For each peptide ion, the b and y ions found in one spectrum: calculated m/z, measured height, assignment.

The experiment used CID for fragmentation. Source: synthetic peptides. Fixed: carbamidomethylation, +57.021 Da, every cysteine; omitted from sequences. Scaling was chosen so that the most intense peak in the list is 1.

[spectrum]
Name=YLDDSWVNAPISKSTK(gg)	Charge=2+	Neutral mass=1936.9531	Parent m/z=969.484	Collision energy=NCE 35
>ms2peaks
277.155 Th / 0.010 b2
362.203 Th / 0.060 y2
392.182 Th / 0.020 b3
449.235 Th / 0.060 y3
507.209 Th / 0.110 b4
530.293 Th / 0.010 y9^2+
577.330 Th / 0.080 y4
594.241 Th / 0.020 b5
664.362 Th / 0.240 y5
672.867 Th / 0.030 y11^2+
716.383 Th / 0.070 y12^2+
745.370 Th / 0.010 b13^2+
773.897 Th / 0.080 y13^2+
777.446 Th / 0.030 y6
780.320 Th / 0.050 b6
788.886 Th / 0.030 b14^2+
831.410 Th / 0.140 y14^2+
839.410 Th / 0.030 b15^2+
874.499 Th / 1.000 y7
879.388 Th / 0.090 b7
887.952 Th / 0.030 y15^2+
945.536 Th / 0.310 y8
993.431 Th / 0.050 b8
1059.579 Th / 0.570 y9
1064.468 Th / 0.230 b9
1158.648 Th / 0.310 y10
1274.605 Th / 0.070 b11
1344.727 Th / 0.110 y11
1361.637 Th / 0.030 b12
1431.759 Th / 0.130 y12
1489.732 Th / 0.050 b13
1546.786 Th / 0.010 y13
1576.764 Th / 0.050 b14
1661.813 Th / 0.020 y14
1677.812 Th / 0.170 b15

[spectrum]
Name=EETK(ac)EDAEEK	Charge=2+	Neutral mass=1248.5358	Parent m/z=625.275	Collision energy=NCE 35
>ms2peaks
259.092 Th / 0.110 b2
276.155 Th / 0.240 y2
360.140 Th / 0.020 b3
360.656 Th / 0.030 y6^2+
387.661 Th / 0.110 b6^2+
405.198 Th / 0.210 y3
423.180 Th / 0.020 b7^2+
445.709 Th / 0.270 y7^2+
476.235 Th / 0.120 y4
487.701 Th / 0.060 b8^2+
496.233 Th / 0.830 y8^2+
530.246 Th / 0.030 b4
552.222 Th / 0.110 b9^2+
560.754 Th / 0.200 y9^2+
591.262 Th / 0.660 y5
659.288 Th / 0.050 b5
720.305 Th / 1.000 y6
774.315 Th / 0.030 b6
845.352 Th / 0.050 b7
890.410 Th / 0.280 y7
974.395 Th / 0.090 b8
991.458 Th / 0.280 y8
1103.438 Th / 0.100 b9

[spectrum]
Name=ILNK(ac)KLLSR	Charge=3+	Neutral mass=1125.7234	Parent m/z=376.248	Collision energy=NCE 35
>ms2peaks
175.119 Th / 0.010 y1
227.175 Th / 0.100 b2
244.663 Th / 0.020 y4^2+
262.151 Th / 0.040 y2
393.763 Th / 0.030 y6^2+
433.297 Th / 0.020 b7^2+
450.785 Th / 1.000 y7^2+
488.319 Th / 0.030 y4
507.327 Th / 0.640 y8^2+
616.414 Th / 0.010 y5
639.419 Th / 0.020 b5

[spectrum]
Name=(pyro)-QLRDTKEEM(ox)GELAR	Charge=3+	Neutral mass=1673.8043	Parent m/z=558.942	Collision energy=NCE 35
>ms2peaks
175.119 Th / 0.080 y1
225.123 Th / 0.010 b2
246.156 Th / 0.140 y2
299.153 Th / 0.020 b5^2+
346.673 Th / 0.040 y6^2+
359.240 Th / 0.340 y3
363.201 Th / 0.040 b6^2+
381.224 Th / 0.080 b3
411.195 Th / 0.030 y7^2+
427.722 Th / 0.320 b7^2+
475.716 Th / 0.010 y8^2+
488.283 Th / 0.150 y4
492.243 Th / 0.240 b8^2+
496.251 Th / 0.950 b4
539.763 Th / 0.160 y9^2+
545.304 Th / 1.000 y5
565.761 Th / 0.020 b9^2+
590.287 Th / 0.710 y10^2+
594.272 Th / 0.020 b10^2+
597.299 Th / 0.340 b5
647.801 Th / 0.090 y11^2+
658.793 Th / 0.120 b11^2+
692.340 Th / 0.330 y6
715.335 Th / 0.070 b12^2+
725.394 Th / 0.440 b6
750.854 Th / 0.050 b13^2+
821.382 Th / 0.180 y7
854.437 Th / 0.110 b7
950.425 Th / 0.130 y8
983.479 Th / 0.040 b8

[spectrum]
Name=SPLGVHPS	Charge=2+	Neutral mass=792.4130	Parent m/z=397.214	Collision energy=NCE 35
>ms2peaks
185.092 Th / 0.320 b2
203.103 Th / 0.300 y2
296.166 Th / 0.040 b6^2+
298.176 Th / 0.360 b3
305.171 Th / 0.360 y6^2+
340.162 Th / 0.190 y3
344.692 Th / 0.080 b7^2+
353.698 Th / 0.730 y7^2+
355.198 Th / 0.150 b4
439.230 Th / 0.140 y4
454.266 Th / 0.140 b5
496.251 Th / 1.000 y5
591.325 Th / 0.260 b6
609.336 Th / 0.700 y6
706.388 Th / 0.020 y7

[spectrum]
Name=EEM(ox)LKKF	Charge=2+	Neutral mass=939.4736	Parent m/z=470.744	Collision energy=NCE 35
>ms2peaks
166.086 Th / 0.214 y1
294.181 Th / 0.286 y2
341.701 Th / 0.214 y5^2+
388.205 Th / 1.000 b6^2+
406.128 Th / 0.357 b3
422.276 Th / 0.143 y3
535.360 Th / 0.071 y4
682.396 Th / 0.143 y5
775.402 Th / 0.286 b6

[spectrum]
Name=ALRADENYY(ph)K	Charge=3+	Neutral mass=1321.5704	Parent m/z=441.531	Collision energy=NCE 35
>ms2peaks
147.113 Th / 0.030 y1
171.118 Th / 0.020 b3^2+
185.128 Th / 0.180 b2
206.637 Th / 0.020 b4^2+
264.150 Th / 0.200 b5^2+
277.107 Th / 0.130 y3^2+
328.672 Th / 0.320 b6^2+
334.128 Th / 0.390 y4^2+
341.230 Th / 0.220 b3
385.693 Th / 0.500 b7^2+
390.142 Th / 0.990 y2
398.649 Th / 0.100 y5^2+
412.267 Th / 0.120 b4
456.163 Th / 0.070 y6^2+
467.225 Th / 0.190 b8^2+
491.681 Th / 0.020 y7^2+
527.294 Th / 0.230 b5
553.206 Th / 1.000 y3
569.732 Th / 0.720 y8^2+
588.740 Th / 0.040 b9^2+
626.274 Th / 0.140 y9^2+
656.336 Th / 0.350 b6
667.249 Th / 0.370 y4
770.379 Th / 0.190 b7
796.291 Th / 0.030 y5

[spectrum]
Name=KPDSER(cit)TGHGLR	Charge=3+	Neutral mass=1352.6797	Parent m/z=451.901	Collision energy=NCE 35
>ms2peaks
175.119 Th / 0.030 y1
226.155 Th / 0.090 b2
241.645 Th / 0.160 y4^2+
270.156 Th / 0.040 y5^2+
288.203 Th / 0.010 y2
320.680 Th / 1.000 y6^2+
341.182 Th / 0.050 b3
345.224 Th / 0.150 y3
399.222 Th / 0.050 y7^2+
408.198 Th / 0.030 b7^2+
428.214 Th / 0.060 b4
436.709 Th / 0.150 b8^2+
482.283 Th / 0.090 y4
505.239 Th / 0.040 b9^2+
507.260 Th / 0.160 y9^2+
539.305 Th / 0.150 y5
557.257 Th / 0.100 b5
564.773 Th / 0.190 y10^2+
590.291 Th / 0.040 b11^2+
613.300 Th / 0.650 y11^2+
640.353 Th / 0.210 y6

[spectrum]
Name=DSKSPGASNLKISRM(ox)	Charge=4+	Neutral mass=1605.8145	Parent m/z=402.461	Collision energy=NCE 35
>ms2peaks
166.053 Th / 0.010 y1
203.066 Th / 0.070 b2
217.460 Th / 0.010 y5^3+
255.155 Th / 0.010 y6^3+
258.127 Th / 0.030 b5^2+
261.639 Th / 0.020 y4^2+
286.637 Th / 0.080 b6^2+
322.154 Th / 0.210 y2
325.686 Th / 0.020 y5^2+
331.161 Th / 0.050 b3
345.859 Th / 0.160 y9^3+
362.524 Th / 0.030 b11^3+
365.672 Th / 0.080 b8^2+
382.228 Th / 0.430 y6^2+
409.186 Th / 0.030 y3
418.193 Th / 0.100 b4
422.693 Th / 0.020 b9^2+
426.227 Th / 0.060 y12^3+
429.230 Th / 0.150 b13^3+
439.250 Th / 0.190 y7^2+
468.926 Th / 1.000 y13^3+
479.235 Th / 0.050 b10^2+
481.263 Th / 0.070 b14^3+
482.766 Th / 0.440 y8^2+
497.936 Th / 0.380 y14^3+
515.246 Th / 0.030 b5
518.284 Th / 0.490 y9^2+
522.270 Th / 0.100 y4
546.795 Th / 0.460 y10^2+
572.267 Th / 0.060 b6
595.322 Th / 0.100 y11^2+
638.838 Th / 0.090 y12^2+
643.305 Th / 0.020 b7

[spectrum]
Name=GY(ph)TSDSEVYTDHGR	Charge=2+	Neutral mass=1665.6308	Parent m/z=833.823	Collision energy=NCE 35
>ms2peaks
301.058 Th / 0.130 b2
369.199 Th / 0.480 y3
402.106 Th / 0.140 b3
424.206 Th / 0.030 y7^2+
484.226 Th / 0.180 y4
489.138 Th / 0.050 b4
532.244 Th / 0.100 y9^2+
585.274 Th / 0.450 y5
589.757 Th / 0.040 y10^2+
604.165 Th / 0.300 b5
633.273 Th / 0.070 y11^2+
683.797 Th / 0.430 y12^2+
691.197 Th / 0.030 b6
718.256 Th / 0.060 b12^2+
746.767 Th / 0.050 b13^2+
748.337 Th / 1.000 y6
805.312 Th / 0.060 y13^2+
820.240 Th / 0.100 b7
847.406 Th / 0.420 y7
919.308 Th / 0.240 b8
976.448 Th / 0.190 y8
1063.480 Th / 0.740 y9
1082.371 Th / 0.110 b9
1178.507 Th / 0.120 y10
1183.419 Th / 0.050 b10
1265.539 Th / 0.120 y11
1298.446 Th / 0.100 b11
1366.587 Th / 0.030 y12
1435.505 Th / 0.080 b12
1492.526 Th / 0.040 b13

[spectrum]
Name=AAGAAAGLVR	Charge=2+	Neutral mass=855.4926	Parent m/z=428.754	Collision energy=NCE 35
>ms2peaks
143.081 Th / 0.130 b2
175.119 Th / 0.070 y1
200.103 Th / 0.170 b3
271.140 Th / 0.420 b4
274.187 Th / 0.170 y2
293.687 Th / 0.020 y6^2+
342.177 Th / 0.560 b5
357.716 Th / 0.200 y8^2+
387.271 Th / 0.090 y3
393.235 Th / 0.120 y9^2+
413.214 Th / 0.680 b6
444.293 Th / 0.970 y4
470.236 Th / 0.060 b7
515.330 Th / 0.890 y5
583.320 Th / 0.120 b8
586.367 Th / 1.000 y6
657.404 Th / 0.080 y7
682.388 Th / 0.100 b9
714.426 Th / 0.750 y8

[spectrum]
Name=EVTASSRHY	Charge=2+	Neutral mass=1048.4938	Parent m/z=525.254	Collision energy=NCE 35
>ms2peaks
182.081 Th / 0.040 y1
229.118 Th / 0.150 b2
319.140 Th / 0.140 y2
325.156 Th / 0.060 y5^2+
330.166 Th / 0.080 b3
360.675 Th / 0.040 y6^2+
366.188 Th / 0.030 b7^2+
401.203 Th / 0.040 b4
411.199 Th / 1.000 y7^2+
434.717 Th / 0.560 b8^2+
460.733 Th / 0.210 y8^2+
475.241 Th / 0.100 y3
488.235 Th / 0.030 b5
562.273 Th / 0.180 y4
649.305 Th / 0.460 y5
720.342 Th / 0.290 y6
731.368 Th / 0.130 b7
821.390 Th / 0.620 y7
868.427 Th / 0.070 b8